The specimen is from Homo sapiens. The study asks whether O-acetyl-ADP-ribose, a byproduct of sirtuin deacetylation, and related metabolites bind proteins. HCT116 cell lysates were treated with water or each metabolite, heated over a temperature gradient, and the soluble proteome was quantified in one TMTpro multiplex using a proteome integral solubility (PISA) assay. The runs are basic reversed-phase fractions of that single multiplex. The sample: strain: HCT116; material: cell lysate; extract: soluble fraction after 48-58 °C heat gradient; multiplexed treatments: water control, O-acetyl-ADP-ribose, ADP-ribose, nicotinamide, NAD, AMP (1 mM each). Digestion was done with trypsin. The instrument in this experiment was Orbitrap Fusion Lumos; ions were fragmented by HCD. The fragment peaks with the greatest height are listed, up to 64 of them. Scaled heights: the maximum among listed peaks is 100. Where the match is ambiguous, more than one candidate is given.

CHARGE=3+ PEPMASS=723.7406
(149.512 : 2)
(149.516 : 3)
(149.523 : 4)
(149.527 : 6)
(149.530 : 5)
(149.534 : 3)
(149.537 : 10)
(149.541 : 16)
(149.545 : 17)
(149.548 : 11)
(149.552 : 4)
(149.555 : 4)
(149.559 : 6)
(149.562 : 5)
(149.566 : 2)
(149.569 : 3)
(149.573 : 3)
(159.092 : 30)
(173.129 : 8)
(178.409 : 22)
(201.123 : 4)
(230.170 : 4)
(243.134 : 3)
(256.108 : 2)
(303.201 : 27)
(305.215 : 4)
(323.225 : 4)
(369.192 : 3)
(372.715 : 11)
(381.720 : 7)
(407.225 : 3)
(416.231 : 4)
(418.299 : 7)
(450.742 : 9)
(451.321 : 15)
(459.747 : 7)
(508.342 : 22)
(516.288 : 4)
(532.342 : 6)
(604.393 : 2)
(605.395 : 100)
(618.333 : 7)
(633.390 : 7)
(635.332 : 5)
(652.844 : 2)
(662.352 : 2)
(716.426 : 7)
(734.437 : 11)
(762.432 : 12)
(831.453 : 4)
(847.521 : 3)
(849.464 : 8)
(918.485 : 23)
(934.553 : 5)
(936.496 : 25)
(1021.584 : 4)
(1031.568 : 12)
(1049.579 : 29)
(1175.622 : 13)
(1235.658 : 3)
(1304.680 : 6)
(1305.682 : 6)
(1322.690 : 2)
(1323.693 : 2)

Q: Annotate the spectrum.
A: y1 +K[TMTpro] at 451.32, y2 +G at 508.34, y3 +P at 605.40, y3 2+ at 303.20, y4 +E at 734.44, y5 +L at 847.52, y6 +S at 934.55, b1 +[TMTpro]-I at 418.30, b2 +N at 532.34, b3 +T at 633.39, b4 +E at 762.43, b5 +S at 849.46, b6 +S at 936.50, b7 +L at 1049.58, b8 +W at 1235.66, b9 +S at 1322.69, y4-H2O at 716.43, b5-H2O at 831.45, b6-H2O at 918.49, b7-H2O at 1031.57, b9-H2O at 1304.68, a7 at 1021.58, internal-SL-CO at 173.13, internal-SL at 201.12, internal-LE at 243.13, imm W at 159.09, intact tag at 305.22, b9-H2O isotope at 1305.68, b9 isotope at 1323.69

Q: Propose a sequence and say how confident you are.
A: [TMTpro]-INTESSLWSLEPGK[TMTpro]
Confidence: confident, 99%

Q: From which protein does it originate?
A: NudC domain-containing protein 3 (NUDCD3, Q8IVD9), residues 246 to 259.

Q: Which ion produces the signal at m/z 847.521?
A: m/z 847.521 is assigned as y5, that is, the last 5 residues (LEPGK), charge 1+.

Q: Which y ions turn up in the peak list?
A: y1, y2, y3, y4, y5 and y6.